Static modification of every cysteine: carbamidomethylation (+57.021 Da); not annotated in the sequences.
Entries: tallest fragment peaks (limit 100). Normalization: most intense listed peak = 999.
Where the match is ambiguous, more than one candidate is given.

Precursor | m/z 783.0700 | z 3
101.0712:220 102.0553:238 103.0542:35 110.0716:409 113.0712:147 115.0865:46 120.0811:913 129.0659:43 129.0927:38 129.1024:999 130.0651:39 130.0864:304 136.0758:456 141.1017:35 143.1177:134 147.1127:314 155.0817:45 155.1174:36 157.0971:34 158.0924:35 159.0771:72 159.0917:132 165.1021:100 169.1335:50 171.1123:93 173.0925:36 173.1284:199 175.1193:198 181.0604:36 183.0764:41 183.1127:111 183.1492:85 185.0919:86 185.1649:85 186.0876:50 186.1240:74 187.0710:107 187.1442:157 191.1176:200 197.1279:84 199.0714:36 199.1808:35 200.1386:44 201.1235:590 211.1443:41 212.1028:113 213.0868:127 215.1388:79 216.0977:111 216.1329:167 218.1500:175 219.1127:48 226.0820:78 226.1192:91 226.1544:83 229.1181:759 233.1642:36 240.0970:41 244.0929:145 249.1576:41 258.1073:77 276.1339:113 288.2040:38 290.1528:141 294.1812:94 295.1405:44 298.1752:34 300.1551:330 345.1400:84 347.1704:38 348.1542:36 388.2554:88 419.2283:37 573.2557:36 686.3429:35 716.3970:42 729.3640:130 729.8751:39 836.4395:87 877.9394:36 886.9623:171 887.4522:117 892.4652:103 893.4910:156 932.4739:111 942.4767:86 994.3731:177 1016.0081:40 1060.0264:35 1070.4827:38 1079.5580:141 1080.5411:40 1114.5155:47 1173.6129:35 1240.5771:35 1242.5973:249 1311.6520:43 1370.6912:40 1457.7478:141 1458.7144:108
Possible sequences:
1. VEAFQTTISKYFSERGDAVAK (99%)
Modified residues: none
Elemental formula: C105H163N27O34
Monoisotopic mass: 2346.1856 Da
Mass error: +1.1 ppm
Matched intensity: 64%
Source protein: Proteasome activator complex subunit 2 (PSME2, Q9UL46)
Position in protein: 157-177
Neutral mass: 2346.188 Da
Annotation: 147.1127: y1 | 218.1500: y2 | 388.2554: y4 | 716.3970: y7 | 932.4739: y9 | 1079.5580: y10 | 1242.5973: y11 | 1370.6912: y12 | 1457.7478: y13 | 729.3640: y13++ | 836.4395: y15++ | 886.9623: y16++ | 1060.0264: y19++ | 229.1181: b2 | 300.1551: b3 | 1016.0081: b18++ | 129.1024: y1-H2O | 130.0864: y1-NH3 | 200.1386: y2-H2O | 942.4767: y17-NH3++ | 201.1235: a2 | 143.1177: internal AV-CO | 159.0771: internal DA-CO | 171.1123: internal AV | 187.0710: internal DA | 187.1442: internal TI-CO | 191.1176: internal AF-CO | 197.1279: internal TI-H2O | 215.1388: internal TI | 216.1329: internal SK | 219.1127: internal AF | 244.0929: internal GDA | 276.1339: internal FQ | 347.1704: internal AFQ | 348.1542: internal EAF | 101.0712: imm(Q) | 102.0553: imm(E) | 120.0811: imm(F) | 136.0758: imm(Y)

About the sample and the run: The material is from Homo sapiens. The sample: material: peripheral blood mononuclear cells; treatment: inflammatory stimulation; extract: cytoplasmic protein fraction; method: Q Exactive, shotgun LC-MS/MS. The digestion used trypsin. These are HCD spectra.